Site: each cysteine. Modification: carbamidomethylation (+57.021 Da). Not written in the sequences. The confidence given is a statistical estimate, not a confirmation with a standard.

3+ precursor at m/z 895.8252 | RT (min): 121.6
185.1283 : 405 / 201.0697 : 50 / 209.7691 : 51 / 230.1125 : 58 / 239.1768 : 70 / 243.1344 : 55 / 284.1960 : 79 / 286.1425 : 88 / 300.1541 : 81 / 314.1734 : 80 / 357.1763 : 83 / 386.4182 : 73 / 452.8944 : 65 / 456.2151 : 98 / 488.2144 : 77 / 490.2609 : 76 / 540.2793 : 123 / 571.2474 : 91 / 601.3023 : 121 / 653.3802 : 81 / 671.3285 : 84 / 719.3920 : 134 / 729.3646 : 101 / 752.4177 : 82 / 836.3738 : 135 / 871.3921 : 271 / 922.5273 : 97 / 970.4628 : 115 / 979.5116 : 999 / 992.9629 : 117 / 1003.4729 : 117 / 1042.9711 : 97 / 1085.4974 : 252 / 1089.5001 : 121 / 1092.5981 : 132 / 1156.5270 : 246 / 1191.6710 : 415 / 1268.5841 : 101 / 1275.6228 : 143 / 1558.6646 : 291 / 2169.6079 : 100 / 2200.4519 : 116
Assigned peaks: 230.1125: a2, 488.2144: int EWTA, 490.2609: y8++, 540.2793: int PNSQL, 719.3920: y6, 729.3646: b6, 922.5273: y16++, 979.5116: y8, 1092.5981: y9, 1191.6710: y10
Proposed peptide: QEWTAIIPNSQLIVIPYPHNVPR
Match confidence: probable
Mods: none
Elemental formula: C125H193N33O33
Calculated monoisotopic mass: 2684.4439 Da
Precursor error: +3.7 ppm
Intensity explained: 36%
From protein: T-cell immunomodulatory protein (Itfg1, Q99KW9)
Protein's organism: Mus musculus
Neutral mass: 2684.454 Da
Residues whose order the peaks leave open: Q1-I6, P8-I13, P16-Y17, P18-R23

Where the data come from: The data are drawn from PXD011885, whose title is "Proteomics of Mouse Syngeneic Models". Taxon: Mus musculus. The sample: strain: LLCsr; tumor type: lung cancer; extract: membrane-enriched fraction. Proteolytic enzyme: trypsin. Mass spectrometer Q Exactive, fragmentation HCD.